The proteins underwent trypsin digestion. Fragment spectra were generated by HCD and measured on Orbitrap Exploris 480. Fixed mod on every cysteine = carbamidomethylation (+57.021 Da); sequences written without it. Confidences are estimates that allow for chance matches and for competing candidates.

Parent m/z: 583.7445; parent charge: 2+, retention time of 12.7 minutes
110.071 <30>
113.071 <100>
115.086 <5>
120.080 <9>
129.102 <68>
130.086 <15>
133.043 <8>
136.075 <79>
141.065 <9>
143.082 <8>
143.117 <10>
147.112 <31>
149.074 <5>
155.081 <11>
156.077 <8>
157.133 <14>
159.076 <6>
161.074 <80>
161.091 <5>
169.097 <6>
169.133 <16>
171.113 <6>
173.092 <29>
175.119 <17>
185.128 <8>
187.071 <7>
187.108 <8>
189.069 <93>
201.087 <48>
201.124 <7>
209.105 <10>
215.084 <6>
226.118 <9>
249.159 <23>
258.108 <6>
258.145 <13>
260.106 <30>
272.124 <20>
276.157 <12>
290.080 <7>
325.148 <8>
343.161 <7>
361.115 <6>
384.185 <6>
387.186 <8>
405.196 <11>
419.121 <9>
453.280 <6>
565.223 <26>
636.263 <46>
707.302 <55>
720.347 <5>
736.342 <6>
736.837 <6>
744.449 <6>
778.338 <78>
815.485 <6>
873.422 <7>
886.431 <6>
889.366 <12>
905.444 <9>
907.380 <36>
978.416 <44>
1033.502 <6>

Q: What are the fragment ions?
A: {"y1 +K": 147.112, "y2 +E": 276.157, "y3 +E": 405.196, "y4 +C": 565.223, "y5 +A": 636.263, "y6 +A": 707.302, "y7 +A": 778.338, "y8 +E": 907.380, "y9 +A": 978.416, "b2 +GM": 189.069, "b3 +A": 260.106, "y1-H2O": 129.102, "y1-NH3": 130.086, "y2-H2O": 258.145, "y3-H2O": 387.186, "y8-H2O": 889.366, "a2": 161.074, "int(AA-CO)": 115.086, "int(AA)": 143.082, "int(AE-CO)": 173.092, "int(AE)": 201.087, "int(AEA)": 272.124, "int(CE)": 290.080, "int(AEAA)": 343.161, "int(ACE)": 361.115, "int(CEE)": 419.121, "imm C(cam)": 133.043}

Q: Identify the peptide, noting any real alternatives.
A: GMAEAAACEEK
Estimated probability: 99%
Alternatives: nothing close

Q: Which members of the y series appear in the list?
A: y1, y2, y3, y4, y5, y6, y7, y8 and y9.